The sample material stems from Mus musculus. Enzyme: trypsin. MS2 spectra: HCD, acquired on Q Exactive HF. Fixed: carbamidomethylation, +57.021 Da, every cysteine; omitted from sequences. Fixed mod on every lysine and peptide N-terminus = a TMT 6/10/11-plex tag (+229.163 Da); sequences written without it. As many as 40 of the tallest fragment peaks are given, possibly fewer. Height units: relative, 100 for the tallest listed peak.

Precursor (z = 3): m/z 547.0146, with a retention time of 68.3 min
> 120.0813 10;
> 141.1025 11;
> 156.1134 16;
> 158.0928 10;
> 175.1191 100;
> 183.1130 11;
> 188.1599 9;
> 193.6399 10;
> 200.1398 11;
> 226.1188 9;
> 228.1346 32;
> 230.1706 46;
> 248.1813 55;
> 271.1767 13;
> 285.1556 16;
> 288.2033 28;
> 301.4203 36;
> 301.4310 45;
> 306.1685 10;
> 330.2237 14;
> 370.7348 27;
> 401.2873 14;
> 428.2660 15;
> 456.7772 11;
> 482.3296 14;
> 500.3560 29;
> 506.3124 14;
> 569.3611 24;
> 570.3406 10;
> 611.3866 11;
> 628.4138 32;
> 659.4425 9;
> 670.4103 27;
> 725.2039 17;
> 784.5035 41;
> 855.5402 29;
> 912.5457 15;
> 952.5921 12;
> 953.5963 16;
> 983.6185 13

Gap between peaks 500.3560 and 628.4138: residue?
The gap equals 128.0578 and corresponds to glutamine (Q), which has a residue mass of 128.0586.

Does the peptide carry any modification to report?
No, nothing to report.

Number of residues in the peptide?
Number of residues: 13.

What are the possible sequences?
RLSTPAGVQVILR - secure, 99%

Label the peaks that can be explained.
y1-NH3 at 158.09, y1 at 175.12, b1++ at 193.64, int(VQ-CO) at 200.14, int(PAG) at 226.12, int(VQ) at 228.13, tag ion at 230.17, y2-NH3 at 271.18, int(GVQ) at 285.16, y2 at 288.20, y3 at 401.29, b6++ at 428.27, b7++ at 456.78, b2-NH3 at 482.33, y4 at 500.36, b8++ at 506.31, b3-NH3 at 569.36, b9++ at 570.34, y5-NH3 at 611.39, y5 at 628.41, b4-NH3 at 670.41, b7 at 912.55, y9 at 952.59

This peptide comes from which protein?
Large ribosomal subunit protein bL34m (Mrpl34, Q99N91), residues 69 to 81.

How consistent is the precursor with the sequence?
Expected m/z 547.0121; deviation +4.6 ppm.

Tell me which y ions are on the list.
y1, y2, y3, y4, y5 and y9.

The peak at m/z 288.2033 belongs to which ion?
You are looking at y2 at m/z 288.2033, which corresponds to the last 2 residues (LR), charge 1+.